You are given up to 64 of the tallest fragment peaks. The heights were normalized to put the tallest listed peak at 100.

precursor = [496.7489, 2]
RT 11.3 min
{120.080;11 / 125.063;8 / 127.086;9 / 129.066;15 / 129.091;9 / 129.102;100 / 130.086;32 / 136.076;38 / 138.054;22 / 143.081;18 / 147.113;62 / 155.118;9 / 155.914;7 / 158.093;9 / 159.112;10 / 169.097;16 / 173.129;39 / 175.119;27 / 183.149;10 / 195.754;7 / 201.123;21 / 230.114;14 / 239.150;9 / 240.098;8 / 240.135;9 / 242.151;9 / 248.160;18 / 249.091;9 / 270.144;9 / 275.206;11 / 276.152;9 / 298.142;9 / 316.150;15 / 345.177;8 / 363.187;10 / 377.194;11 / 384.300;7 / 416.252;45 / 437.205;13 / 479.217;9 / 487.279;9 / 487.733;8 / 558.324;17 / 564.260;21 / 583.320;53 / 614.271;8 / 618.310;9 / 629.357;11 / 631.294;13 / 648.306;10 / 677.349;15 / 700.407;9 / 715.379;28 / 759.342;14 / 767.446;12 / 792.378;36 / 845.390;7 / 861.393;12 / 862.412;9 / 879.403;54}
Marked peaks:
- 129.102: y1-H2O
- 130.086: y1-NH3
- 147.113: y1
- 173.129: a2
- 201.123: b2
- 230.114: y4-H2O 2+
- 276.152: y2
- 298.142: b3-H2O
- 316.150: b3
- 345.177: y3-H2O
- 363.187: y3
- 564.260: y5
- 677.349: y6
- 792.378: y7
- 861.393: y8-H2O
- 879.403: y8
Assignment: LSDLSNSEK
How sure: secure, 99%
Could also be: -
Modified residues: none
Chemical formula: C40H69N11O18
Calculated mass: 991.4822 Da
Backbone bonds with an ion: 7 of 8
Order not fixed by the main ion series: S5-N6

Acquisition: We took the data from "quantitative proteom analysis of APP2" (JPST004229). The biological source of the sample is Arabidopsis thaliana. The digesting enzyme was trypsin. The instrument in this experiment was Orbitrap Exploris 480; ions were fragmented by HCD.